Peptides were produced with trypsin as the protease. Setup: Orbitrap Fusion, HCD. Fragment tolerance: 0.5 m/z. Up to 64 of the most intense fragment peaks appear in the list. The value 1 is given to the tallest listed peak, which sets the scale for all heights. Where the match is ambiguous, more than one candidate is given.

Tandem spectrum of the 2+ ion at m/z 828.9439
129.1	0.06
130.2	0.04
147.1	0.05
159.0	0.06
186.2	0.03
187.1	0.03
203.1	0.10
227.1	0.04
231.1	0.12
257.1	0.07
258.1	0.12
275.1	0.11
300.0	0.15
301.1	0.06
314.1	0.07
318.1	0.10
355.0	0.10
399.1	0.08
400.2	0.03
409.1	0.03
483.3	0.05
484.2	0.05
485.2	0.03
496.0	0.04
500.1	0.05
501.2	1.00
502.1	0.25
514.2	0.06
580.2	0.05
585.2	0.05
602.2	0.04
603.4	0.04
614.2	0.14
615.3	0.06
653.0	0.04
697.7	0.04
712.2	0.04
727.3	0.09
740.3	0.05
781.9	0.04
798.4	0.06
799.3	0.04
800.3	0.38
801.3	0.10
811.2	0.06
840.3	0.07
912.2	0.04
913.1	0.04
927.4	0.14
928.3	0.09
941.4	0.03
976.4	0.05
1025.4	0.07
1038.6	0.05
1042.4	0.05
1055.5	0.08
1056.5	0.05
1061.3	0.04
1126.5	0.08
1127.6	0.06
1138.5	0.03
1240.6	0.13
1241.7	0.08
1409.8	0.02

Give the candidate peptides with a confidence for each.
TESVNAQSIIIPEQK
Probability: 99%

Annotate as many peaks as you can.
147.1 y1
203.1 a2
231.1 b2
257.1 y2-H2O
258.1 y2-NH3
275.1 y2
300.0 b3-H2O
318.1 b3
399.1 b4-H2O
483.3 y4-H2O
484.2 y4-NH3
501.2 y4
502.1 y4+i
514.2 b5-NH3
585.2 b6-NH3
602.2 b6
614.2 y5
615.3 y5+i
712.2 b7-H2O
727.3 y6
800.3 b8-NH3
801.3 b8-NH3+i
840.3 y7
912.2 b9-H2O
927.4 y8
928.3 y8+i
1025.4 b10-H2O
1038.6 y9-NH3
1055.5 y9
1056.5 y9+i
1126.5 y10
1127.6 y10+i
1138.5 b11-H2O
1240.6 y11
1241.7 y11+i
1409.8 y13-NH3

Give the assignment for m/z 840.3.
The peak at m/z 840.3 comes from y7, that is, the last 7 residues (IIIPEQK), charge 1+.

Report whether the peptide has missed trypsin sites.
Zero.